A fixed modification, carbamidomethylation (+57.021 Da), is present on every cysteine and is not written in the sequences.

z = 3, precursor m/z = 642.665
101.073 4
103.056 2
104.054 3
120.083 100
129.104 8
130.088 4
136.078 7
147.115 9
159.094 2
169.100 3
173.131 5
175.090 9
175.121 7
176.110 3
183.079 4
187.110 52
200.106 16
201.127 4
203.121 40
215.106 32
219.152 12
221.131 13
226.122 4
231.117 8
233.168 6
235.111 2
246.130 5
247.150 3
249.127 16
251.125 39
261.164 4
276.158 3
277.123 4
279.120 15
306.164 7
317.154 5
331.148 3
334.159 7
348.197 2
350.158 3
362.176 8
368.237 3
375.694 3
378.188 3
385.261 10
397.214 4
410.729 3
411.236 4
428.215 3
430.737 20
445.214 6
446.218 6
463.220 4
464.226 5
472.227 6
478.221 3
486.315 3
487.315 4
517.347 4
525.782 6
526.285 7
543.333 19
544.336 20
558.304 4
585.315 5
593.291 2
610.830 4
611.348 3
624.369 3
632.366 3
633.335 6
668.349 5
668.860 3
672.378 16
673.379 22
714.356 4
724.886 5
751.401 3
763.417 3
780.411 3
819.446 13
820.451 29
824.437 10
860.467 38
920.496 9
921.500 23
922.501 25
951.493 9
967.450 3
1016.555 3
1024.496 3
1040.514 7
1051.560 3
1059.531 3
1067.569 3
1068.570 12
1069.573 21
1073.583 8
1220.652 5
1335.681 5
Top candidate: FMAQIDFGGVPMDKIEK (99%)
Calculated mass: 1924.9427 Da
Explained intensity: 34%
Fragment ions:
101.073	imm(Q)
104.054	imm(M)
120.083	imm(F)
129.104	y1-H2O
130.088	y1-NH3
147.115	y1
251.125	a2
276.158	y2
279.120	b2
331.148	internal MAQ
350.158	b3
430.737	y7++
472.227	internal PMDK
478.221	b4
517.347	y4
585.315	internal PMDKI
610.830	y11++
632.366	y5
668.349	y12++
714.356	internal PMDKIE
724.886	y13++
763.417	y6
780.411	y14-NH3++
824.437	y15++
860.467	y7
967.450	b9
1016.555	y9
1073.583	y10
1220.652	y11
1335.681	y12
Likely also present: DVFTFEGTPIR (2+, m/z 641.34): y1 175.121, b2 215.106, b3 362.176, y3 385.261, y5 543.333, y6 672.378, y7 819.446, y8 920.496, y9 1067.569

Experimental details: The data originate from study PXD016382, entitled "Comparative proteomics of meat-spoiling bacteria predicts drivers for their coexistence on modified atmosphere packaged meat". Experimental condition: material: bacterial cells; medium: meat simulation medium; time: exponential growth phase. For digestion, trypsin was used. Setup: Q Exactive HF-X, HCD.